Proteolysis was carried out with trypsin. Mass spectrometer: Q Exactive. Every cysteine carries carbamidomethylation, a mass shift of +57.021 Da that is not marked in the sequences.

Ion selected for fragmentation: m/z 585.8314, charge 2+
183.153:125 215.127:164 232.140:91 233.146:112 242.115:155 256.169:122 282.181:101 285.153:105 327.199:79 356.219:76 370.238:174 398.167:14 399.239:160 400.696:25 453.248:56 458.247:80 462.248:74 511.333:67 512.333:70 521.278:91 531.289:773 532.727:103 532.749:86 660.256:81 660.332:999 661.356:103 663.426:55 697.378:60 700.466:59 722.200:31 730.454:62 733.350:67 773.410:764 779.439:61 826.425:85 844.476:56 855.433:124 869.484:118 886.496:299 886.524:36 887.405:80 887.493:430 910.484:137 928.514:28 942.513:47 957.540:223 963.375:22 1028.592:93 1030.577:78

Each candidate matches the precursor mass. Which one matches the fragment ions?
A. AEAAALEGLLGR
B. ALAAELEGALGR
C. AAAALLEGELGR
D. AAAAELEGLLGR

The answer is C. Matched b and y ions per candidate: 2 for A, 5 for B, 11 for C and 6 for D.

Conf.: 99%
What each peak is: 660.332 (y6), 531.289 (y5), 773.410 (y7), 886.496 (y8), 957.540 (y9), 869.484 (y8-NH3), 285.153 (b4), 1028.592 (y10), 232.140 (y2), 826.425 (b9), 356.219 (internal LLE), 511.333 (b6), 697.378 (b8)